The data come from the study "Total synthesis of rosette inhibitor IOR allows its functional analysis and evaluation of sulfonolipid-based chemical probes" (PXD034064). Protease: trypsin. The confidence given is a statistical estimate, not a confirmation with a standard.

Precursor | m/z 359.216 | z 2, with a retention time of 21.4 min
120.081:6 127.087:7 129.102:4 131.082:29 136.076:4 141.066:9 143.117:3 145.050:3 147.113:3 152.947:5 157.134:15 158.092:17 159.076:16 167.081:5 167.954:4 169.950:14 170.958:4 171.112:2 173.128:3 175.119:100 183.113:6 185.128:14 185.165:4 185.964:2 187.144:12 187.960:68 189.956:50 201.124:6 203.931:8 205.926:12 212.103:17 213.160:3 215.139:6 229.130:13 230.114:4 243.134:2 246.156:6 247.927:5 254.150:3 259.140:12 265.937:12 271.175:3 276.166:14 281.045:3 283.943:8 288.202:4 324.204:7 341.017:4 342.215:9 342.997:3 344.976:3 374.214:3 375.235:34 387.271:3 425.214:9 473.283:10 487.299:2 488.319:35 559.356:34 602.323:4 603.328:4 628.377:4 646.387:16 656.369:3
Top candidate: ASALVTR
Probability correct: 99%
Modifications: none
Chemical formula: C30H56N10O10
Bonds covered: 6 of 6
Organism: Salpingoeca rosetta
Observed mass: 716.417 Da
Residues the ladder does not order: none
Explained peaks:
y1: 175.119
y2: 276.166
y3: 375.235
y4: 488.319
y5: 559.356
y6: 646.387
b2: 159.076
b3: 230.114
y1-NH3: 158.092
y2-NH3: 259.140
y5-H2O++: 271.175
y6-H2O: 628.377
b2-H2O: 141.066
b3-H2O: 212.103
a2: 131.082
AL-CO internal: 157.134
VT-CO internal: 173.128
VT-H2O internal: 183.113
AL internal: 185.128
LV-CO internal: 185.165
VT internal: 201.124
LV internal: 213.160